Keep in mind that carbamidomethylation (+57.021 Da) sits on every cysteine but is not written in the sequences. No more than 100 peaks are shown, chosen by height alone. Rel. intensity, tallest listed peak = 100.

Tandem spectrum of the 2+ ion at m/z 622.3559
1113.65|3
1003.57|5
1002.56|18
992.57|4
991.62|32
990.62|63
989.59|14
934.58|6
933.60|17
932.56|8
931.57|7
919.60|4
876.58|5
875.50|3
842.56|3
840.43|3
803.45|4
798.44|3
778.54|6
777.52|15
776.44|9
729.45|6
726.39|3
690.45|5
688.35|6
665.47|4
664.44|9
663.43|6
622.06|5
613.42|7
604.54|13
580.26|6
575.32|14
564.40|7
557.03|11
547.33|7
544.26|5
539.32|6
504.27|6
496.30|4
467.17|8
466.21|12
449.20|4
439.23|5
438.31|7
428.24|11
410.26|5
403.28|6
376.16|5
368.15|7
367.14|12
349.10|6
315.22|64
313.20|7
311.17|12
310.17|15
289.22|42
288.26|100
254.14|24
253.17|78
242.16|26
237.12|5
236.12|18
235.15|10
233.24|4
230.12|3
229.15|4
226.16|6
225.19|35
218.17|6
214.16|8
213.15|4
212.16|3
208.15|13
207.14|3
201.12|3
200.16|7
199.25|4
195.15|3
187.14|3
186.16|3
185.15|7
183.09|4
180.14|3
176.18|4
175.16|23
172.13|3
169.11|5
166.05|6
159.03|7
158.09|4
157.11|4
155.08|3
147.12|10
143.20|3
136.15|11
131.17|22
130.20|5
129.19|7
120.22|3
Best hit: IQAGALDFIPAK, 99%
Modifications: none
Matched intensity: 25%
Cleavages seen: 9 of 11
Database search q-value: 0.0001
Species: Mycolicibacterium smegmatis
Fragment assignments: 315.22 = y3, 225.19 = b2-NH3, 242.16 = b2, 1002.56 = y10, 575.32 = y5, 466.21 = y9^2, 557.03 = y11-H2O^2, 428.24 = y4, 147.12 = y1, 214.16 = a2, 200.16 = y2-H2O, 931.57 = y9, 129.19 = y1-H2O, 313.20 = b3, 218.17 = y2, 410.26 = y4-H2O, 1003.57 = y10 iso1, 690.45 = y6, 803.45 = y7, 798.44 = b8-H2O, 120.22 = imm F, 1113.65 = y11-NH3

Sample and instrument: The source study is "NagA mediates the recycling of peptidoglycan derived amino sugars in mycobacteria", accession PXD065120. The analysed material came from Mycolicibacterium smegmatis. Sample conditions: material: whole cells; medium: Middlebrook 7H9; time: mid-exponential phase (OD600 0.8); genotype: wild type. Digestion of the proteins employed trypsin. The mass spectrometer was Orbitrap Fusion. Fragment masses are of low resolution, good to about 0.5 m/z.